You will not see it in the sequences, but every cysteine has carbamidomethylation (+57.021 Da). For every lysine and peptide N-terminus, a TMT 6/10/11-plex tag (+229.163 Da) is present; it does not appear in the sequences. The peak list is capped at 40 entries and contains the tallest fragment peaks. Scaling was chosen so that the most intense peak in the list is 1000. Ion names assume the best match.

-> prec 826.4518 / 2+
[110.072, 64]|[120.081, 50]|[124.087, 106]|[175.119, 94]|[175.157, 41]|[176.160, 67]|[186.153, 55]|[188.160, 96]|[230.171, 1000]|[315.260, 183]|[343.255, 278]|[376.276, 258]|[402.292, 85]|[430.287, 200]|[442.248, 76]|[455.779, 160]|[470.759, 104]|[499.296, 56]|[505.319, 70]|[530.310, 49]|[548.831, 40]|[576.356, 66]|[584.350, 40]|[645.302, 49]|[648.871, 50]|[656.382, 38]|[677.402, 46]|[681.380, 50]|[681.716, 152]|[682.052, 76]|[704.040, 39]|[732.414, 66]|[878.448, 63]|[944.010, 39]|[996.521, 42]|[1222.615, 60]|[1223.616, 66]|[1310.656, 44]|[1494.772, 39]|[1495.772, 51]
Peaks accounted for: y1 = 376.276, y2 = 505.319, y3 = 576.356, y4 = 677.402, y6 = 996.521, y8 = 1222.615, b1 = 343.255, b2 = 430.287, b4 = 656.382, y5-NH3 = 878.448, a1 = 315.260, a2 = 402.292, cleaved tag = 230.171, y8 isotope = 1223.616
Peptide: LSPETW(diox)TAEK
Confidence: probable
Competing matches: -
Mods: dioxidation on W6
Elemental formula: C68[13C]8H120N14[15N]2O24
Calculated mass: 1650.8870 Da
Mass error: +1.2 ppm
Matched intensity: 58%
Protein: NADH dehydrogenase [ubiquinone] 1 alpha subcomplex assembly factor 4 (Ndufaf4, Q9D1H6)
Precursor neutral mass: 1650.889 Da
Stretches of unproven order: P3-E4, T5-W6

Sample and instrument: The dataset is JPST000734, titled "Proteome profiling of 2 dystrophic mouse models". The analysed material came from Mus musculus. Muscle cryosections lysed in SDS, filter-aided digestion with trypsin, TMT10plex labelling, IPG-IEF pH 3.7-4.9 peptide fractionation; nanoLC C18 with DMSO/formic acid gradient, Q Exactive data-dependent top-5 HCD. The sample: strain: C57BL/6 background; material: tibialis anterior muscle; health: mixed: healthy and Duchenne muscular dystrophy models; time: 16 weeks of age; multiplexed genotypes: wild type, mdx, mdx52 (3 mice each); fraction: IEF fraction 54. Digestion protease: trypsin. Note that the data were acquired on Q Exactive with HCD fragmentation.